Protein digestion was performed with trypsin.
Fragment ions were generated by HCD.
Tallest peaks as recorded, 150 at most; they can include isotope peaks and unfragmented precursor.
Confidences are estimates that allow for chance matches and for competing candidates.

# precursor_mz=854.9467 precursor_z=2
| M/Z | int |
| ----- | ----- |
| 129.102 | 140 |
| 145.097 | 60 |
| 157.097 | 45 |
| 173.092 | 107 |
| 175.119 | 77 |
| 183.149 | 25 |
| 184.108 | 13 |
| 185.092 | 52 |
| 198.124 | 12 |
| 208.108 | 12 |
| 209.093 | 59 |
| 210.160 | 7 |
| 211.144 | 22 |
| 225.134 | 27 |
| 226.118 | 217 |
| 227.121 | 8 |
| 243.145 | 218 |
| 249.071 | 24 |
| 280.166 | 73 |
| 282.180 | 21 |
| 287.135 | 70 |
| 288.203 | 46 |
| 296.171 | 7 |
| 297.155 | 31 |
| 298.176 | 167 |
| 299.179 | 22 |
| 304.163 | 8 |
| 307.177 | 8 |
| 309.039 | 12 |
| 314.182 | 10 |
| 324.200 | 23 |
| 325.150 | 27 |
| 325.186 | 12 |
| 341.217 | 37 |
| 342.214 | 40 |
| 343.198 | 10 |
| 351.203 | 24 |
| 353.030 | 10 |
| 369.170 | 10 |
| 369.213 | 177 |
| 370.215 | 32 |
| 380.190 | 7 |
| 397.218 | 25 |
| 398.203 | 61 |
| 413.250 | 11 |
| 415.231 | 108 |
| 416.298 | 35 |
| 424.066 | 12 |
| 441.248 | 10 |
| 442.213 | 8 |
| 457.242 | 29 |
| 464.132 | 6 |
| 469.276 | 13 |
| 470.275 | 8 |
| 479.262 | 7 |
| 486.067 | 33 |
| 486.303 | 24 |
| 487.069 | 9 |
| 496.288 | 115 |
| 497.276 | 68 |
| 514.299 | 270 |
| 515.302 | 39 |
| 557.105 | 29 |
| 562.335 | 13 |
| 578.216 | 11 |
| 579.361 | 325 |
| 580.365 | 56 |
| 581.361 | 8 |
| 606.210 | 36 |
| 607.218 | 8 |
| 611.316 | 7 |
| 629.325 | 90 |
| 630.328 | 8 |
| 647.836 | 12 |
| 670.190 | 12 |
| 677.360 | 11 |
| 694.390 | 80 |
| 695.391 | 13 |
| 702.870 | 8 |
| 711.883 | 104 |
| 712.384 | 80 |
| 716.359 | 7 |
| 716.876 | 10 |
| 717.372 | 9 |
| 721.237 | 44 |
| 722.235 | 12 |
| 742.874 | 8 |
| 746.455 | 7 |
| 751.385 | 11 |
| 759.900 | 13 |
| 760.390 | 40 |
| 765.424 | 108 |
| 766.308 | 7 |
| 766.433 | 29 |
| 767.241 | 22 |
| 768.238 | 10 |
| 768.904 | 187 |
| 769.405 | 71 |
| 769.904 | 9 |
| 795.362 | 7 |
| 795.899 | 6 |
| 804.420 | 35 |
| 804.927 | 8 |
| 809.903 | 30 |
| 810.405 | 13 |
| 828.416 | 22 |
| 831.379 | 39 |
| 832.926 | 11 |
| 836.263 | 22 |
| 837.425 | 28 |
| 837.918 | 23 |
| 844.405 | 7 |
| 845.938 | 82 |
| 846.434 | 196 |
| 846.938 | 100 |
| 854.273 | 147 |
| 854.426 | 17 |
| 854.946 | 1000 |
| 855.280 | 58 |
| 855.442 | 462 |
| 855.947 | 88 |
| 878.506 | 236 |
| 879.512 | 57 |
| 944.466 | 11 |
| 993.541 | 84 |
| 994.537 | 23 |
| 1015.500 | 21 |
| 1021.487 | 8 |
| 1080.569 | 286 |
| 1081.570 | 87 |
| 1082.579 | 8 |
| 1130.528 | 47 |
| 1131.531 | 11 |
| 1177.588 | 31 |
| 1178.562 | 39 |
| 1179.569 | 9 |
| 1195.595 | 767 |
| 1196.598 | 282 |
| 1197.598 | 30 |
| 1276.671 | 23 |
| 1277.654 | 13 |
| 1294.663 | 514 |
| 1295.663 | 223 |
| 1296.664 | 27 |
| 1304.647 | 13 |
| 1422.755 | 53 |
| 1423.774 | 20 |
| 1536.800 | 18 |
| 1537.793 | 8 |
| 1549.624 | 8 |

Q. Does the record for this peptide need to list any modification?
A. None to report.

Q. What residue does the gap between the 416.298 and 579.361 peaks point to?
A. The gap is 163.063, which matches tyrosine (Y), residue mass 163.063.

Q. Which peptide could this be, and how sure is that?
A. TANKVDSDLADYKLR - high

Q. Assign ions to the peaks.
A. {"854.946": "precursor++", "1195.595": "y10", "1294.663": "y11", "855.442": "precursor++ iso1", "579.361": "y4", "1080.569": "y9", "1196.598": "y10 iso1", "514.299": "b5", "878.506": "y7", "1295.663": "y11 iso1", "243.145": "internal-NK", "846.434": "precursor-NH3++", "768.904": "y13++", "496.288": "b5-H2O", "765.424": "y6", "415.231": "b4", "173.092": "b2", "711.883": "y12++", "846.938": "precursor-NH3++ iso1", "629.325": "b6", "855.947": "precursor++ iso2", "1081.570": "y9 iso1", "993.541": "y8", "845.938": "precursor-H2O++", "694.390": "y5", "712.384": "y12++ iso1", "175.119": "y1", "769.405": "y13++ iso1", "287.135": "b3", "497.276": "y8++", "398.203": "b4-NH3", "145.097": "a2", "879.512": "y7 iso1", "580.365": "y4 iso1", "1422.755": "y12", "1130.528": "b11", "288.203": "y2", "342.214": "internal-NKV", "760.390": "y13-NH3++", "515.302": "b5 iso1", "831.379": "b8", "1178.562": "y10-NH3", "416.298": "y3", "804.420": "y14++", "1177.588": "y10-H2O", "1197.598": "y10 iso2", "766.433": "y6 iso1", "457.242": "internal-NKVD", "1296.664": "y11 iso2", "397.218": "b4-H2O", "486.303": "a5", "994.537": "y8 iso1", "1015.500": "b10", "1536.800": "y13", "759.900": "y13-H2O++", "695.391": "y5 iso1", "562.335": "y4-NH3", "647.836": "y11++", "1131.531": "b11 iso1", "677.360": "y5-NH3", "413.250": "internal-ANKV", "944.466": "b9", "343.198": "internal-KVD", "314.182": "internal-ANK", "1179.569": "y10-NH3 iso1", "769.904": "y13++ iso2", "1537.793": "y13 iso1", "702.870": "y12-H2O++", "630.328": "b6 iso1", "804.927": "y14++ iso1", "1082.579": "y9 iso2", "716.359": "b7", "611.316": "b6-H2O"}

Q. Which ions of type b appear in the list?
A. b2, b3, b4, b5, b6, b7, b8, b9, b10 and b11.

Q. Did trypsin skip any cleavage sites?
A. 2 in total, after K4 and K13.

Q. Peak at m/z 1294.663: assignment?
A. The identity of the m/z 1294.663 peak is y11: the last 11 residues (VDSDLADYKLR), charge 1+.